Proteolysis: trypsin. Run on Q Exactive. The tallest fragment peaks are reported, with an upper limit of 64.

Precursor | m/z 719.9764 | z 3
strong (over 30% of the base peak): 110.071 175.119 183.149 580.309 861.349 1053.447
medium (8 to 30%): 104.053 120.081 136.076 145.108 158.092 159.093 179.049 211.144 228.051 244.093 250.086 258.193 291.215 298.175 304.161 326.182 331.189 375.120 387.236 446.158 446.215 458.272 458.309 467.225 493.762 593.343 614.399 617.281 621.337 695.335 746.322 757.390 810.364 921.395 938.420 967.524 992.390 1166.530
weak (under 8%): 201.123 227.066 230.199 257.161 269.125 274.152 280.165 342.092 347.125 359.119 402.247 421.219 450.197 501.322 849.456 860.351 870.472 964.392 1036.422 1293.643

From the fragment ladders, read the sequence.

The precursor appears at m/z 719.9764 with charge 3+; its neutral mass is 2156.907 Da.

With water plus a proton (19.018) as the starting point, the y ladder from the C-terminus reads:
y1 175.119: +156.101 = R
y2 304.161: +129.042 = E
y3 467.225: +163.064 = Y
y4 580.309: +113.084 = L/I
y5 695.335: +115.026 = D
y6 810.364: +115.029 = D
y7 938.420: +128.056 = Q
y8 1053.447: +115.027 = D
y9 1166.530: +113.083 = L/I
Mass difference, last y ion to MH+: 991.38 = unidentified residues

b ladder, starting at 1.007 for a proton, read from the N-terminus:
b1 331.189: +330.182 = W with the terminal +144.10
b2 446.215: +115.026 = a gap consistent with D
b4 617.281: +171.066 = maybe G + N; order not shown
b5 746.322: +129.041 = E
b6 861.349: +115.027 = D
b7 992.390: +131.041 = M

That gives [iTRAQ4plex]-W[115.026 Da][171.066 Da]EDMLDQDDLYER; these steps do not settle the rest. Read L as L or I.

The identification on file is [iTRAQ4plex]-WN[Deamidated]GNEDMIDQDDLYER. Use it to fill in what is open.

115.026 = N[Deamidated] (calculated 115.027)
171.066 = GN (calculated 171.064)
Its calculated mass is 2156.908 Da, and the precursor gives 2156.907.

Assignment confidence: 0.98
Fragment matches: 175.119 [y1], 304.161 [y2], 467.225 [y3], 580.309 [y4], 695.335 [y5], 810.364 [y6], 938.420 [y7], 1053.447 [y8], 1166.530 [y9], 331.189 [b1], 446.215 [b2], 617.281 [b4], 746.322 [b5], 861.349 [b6], 992.390 [b7], 158.092 [y1-17], 450.197 [y3-17], 921.395 [y7-17], 1036.422 [y8-17], 964.392 [a7], 244.093 [int NE], 359.119 [int NED], 104.053 [immonium M], 136.076 [immonium Y], 159.093 [immonium W], 145.108 [cleaved tag]